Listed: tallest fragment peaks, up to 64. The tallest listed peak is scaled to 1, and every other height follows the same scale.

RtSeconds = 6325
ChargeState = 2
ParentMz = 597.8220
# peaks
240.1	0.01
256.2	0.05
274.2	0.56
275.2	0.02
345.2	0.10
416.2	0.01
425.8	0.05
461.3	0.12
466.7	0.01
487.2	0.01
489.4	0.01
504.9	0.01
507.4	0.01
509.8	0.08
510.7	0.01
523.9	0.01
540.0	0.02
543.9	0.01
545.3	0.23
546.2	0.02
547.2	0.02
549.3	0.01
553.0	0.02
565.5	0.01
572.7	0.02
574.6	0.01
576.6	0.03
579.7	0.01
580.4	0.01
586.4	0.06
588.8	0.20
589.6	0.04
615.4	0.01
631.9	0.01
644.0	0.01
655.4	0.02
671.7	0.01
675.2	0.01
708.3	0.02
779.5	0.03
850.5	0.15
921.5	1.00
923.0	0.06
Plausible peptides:
#1 [TMT6plex]-YFPAAAAPAS (prob. 99%)
Mods: a TMT 6/10/11-plex tag on the N-terminus | Share of listed intensity explained: 67% | Bonds covered: 3 of 9 | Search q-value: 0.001 | Protein match: Serine hydroxymethyltransferase (PAPYR_5925, A0ABQ8UKY6) | Location: 530-539 | Species: Paratrimastix pyriformis | Observed mass: 1193.629 Da | Order not shown by the fragments: Y1-A5, P8-S10
Labelled peaks:
256.2 y3-H2O
274.2 y3
345.2 y4
588.8 precursor-H2O 2+
779.5 b5
850.5 b6
921.5 b7

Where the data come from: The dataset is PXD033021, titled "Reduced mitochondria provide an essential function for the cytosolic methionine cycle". The sample was sourced from Paratrimastix pyriformis. Recorded for this sample: material: cells; tmt channels: differential centrifugation subcellular fractions (LOPIT). Digested with trypsin. Fragmentation: CID; instrument: Orbitrap Fusion. Expect fragment mass errors of up to 0.5 m/z.